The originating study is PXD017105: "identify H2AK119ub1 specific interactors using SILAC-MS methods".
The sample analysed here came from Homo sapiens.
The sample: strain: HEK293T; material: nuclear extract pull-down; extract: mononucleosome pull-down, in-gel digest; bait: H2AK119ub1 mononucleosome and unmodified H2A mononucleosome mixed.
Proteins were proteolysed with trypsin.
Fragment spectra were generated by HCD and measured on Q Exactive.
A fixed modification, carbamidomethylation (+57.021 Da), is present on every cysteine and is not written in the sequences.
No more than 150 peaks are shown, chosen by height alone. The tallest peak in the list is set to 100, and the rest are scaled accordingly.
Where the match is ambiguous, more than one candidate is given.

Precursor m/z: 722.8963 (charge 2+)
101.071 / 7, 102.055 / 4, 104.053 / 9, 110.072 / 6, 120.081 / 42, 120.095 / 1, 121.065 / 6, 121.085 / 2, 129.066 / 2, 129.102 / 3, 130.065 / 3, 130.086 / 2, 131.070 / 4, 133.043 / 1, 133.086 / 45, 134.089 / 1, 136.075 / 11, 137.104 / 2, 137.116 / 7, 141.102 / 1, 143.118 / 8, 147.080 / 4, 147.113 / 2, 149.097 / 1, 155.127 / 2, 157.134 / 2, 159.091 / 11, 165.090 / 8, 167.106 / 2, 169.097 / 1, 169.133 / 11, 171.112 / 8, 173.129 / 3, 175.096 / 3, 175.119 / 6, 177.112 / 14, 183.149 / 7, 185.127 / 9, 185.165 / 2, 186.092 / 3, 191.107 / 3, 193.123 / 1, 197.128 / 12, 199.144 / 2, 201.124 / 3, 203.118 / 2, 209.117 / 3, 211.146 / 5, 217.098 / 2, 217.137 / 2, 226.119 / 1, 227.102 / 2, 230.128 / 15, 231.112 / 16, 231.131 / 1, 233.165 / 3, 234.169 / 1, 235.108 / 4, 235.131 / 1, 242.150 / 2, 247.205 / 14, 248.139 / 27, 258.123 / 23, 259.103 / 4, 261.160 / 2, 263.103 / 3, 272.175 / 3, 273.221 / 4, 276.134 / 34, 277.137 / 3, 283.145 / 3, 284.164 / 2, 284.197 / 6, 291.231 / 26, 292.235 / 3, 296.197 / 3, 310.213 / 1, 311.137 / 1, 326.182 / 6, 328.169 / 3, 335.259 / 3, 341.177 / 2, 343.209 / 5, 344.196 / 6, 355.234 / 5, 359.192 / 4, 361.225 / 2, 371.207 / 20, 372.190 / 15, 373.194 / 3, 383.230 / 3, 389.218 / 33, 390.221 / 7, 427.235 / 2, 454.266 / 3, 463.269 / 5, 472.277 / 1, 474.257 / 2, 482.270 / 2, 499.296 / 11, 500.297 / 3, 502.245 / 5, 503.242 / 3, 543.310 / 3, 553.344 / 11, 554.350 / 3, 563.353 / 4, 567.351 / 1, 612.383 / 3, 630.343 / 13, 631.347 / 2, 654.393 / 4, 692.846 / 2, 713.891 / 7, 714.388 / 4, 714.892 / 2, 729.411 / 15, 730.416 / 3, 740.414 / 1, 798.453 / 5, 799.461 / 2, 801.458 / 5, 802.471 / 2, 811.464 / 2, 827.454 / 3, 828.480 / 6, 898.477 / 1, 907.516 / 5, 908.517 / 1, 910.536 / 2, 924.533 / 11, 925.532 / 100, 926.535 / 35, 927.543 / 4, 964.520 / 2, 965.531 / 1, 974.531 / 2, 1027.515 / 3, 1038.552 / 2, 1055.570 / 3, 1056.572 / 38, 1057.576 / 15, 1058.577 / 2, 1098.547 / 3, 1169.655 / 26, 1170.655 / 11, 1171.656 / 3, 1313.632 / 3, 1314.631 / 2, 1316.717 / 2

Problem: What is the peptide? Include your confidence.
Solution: QFIMPVVSAISSR[Label:13C(6)15N(4)]
Chance of being right: 0.99

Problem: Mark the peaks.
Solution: 101.071: a1 | 104.053: immonium M | 120.081: immonium F | 121.085: immonium F+i | 169.133: internal-PV-CO | 173.129: internal-IS-CO | 185.127: y1 | 197.128: internal-PV | 199.144: internal-VV | 201.124: internal-IS | 233.165: internal-FI-CO | 234.169: internal-FI-CO+i | 248.139: a2 | 258.123: b2-H2O | 261.160: internal-FI | 276.134: b2 | 277.137: b2+i | 296.197: internal-PVV | 328.169: internal-MPV | 341.177: y3-H2O | 359.192: y3 | 361.225: a3 | 371.207: b3-H2O | 372.190: b3-NH3 | 373.194: b3-NH3+i | 383.230: internal-PVVS | 389.218: b3 | 390.221: b3+i | 427.235: internal-MPVV | 454.266: y4-H2O | 463.269: y9^2 | 472.277: y4 | 502.245: b4-H2O | 543.310: y5 | 567.351: internal-PVVSAI | 630.343: y6 | 631.347: y6+i | 713.891: prec-H2O^2 | 714.388: prec-H2O^2+i | 714.892: prec-H2O^2+2i | 729.411: y7 | 730.416: y7+i | 828.480: y8 | 907.516: y9-H2O | 908.517: y9-H2O+i | 925.532: y9 | 926.535: y9+i | 927.543: y9+2i | 1038.552: y10-H2O | 1056.572: y10 | 1057.576: y10+i | 1058.577: y10+2i | 1169.655: y11 | 1170.655: y11+i | 1171.656: y11+2i | 1316.717: y12

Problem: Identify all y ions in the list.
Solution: y1, y3, y4, y5, y6, y7, y8, y9, y10, y11 and y12.

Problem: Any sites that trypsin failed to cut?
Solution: Count: 0.